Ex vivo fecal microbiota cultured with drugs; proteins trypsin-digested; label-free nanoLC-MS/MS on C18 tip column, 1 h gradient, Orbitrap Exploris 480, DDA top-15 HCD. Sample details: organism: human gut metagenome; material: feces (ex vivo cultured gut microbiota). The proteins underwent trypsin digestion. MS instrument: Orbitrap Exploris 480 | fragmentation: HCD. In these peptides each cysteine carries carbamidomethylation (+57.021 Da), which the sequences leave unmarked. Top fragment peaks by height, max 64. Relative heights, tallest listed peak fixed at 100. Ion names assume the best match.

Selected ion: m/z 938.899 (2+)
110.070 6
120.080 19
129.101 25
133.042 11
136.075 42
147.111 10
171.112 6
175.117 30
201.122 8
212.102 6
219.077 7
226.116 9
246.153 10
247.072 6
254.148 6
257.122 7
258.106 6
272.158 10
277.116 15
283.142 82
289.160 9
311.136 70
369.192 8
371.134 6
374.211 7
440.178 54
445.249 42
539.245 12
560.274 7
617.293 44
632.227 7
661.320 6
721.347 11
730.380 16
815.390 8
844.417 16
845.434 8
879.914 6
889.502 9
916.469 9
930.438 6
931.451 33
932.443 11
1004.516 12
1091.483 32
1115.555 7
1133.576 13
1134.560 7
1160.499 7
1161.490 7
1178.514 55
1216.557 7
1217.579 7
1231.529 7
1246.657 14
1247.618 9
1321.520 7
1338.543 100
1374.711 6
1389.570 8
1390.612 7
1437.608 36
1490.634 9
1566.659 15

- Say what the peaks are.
  175.12 y1, 246.15 y2, 374.21 y3, 445.25 y4, 560.27 y5, 617.29 y6, 730.38 y7, 844.42 y8, 931.45 y9, 1091.48 y10, 1178.51 y11, 1338.54 y12, 1437.61 y13, 1566.66 y14, 311.14 b2, 440.18 b3, 539.25 b4, 1160.50 y11-H2O, 1161.49 y11-NH3, 1321.52 y12-NH3, 283.14 a2, 171.11 int. LG, 277.12 int. FE, 120.08 Imm-F, 133.04 Imm-C(cam), 136.08 Imm-Y

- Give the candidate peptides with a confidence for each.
  YFEVCSCSNLGDAQAR - very strong, 99%

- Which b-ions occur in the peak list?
  b2, b3 and b4.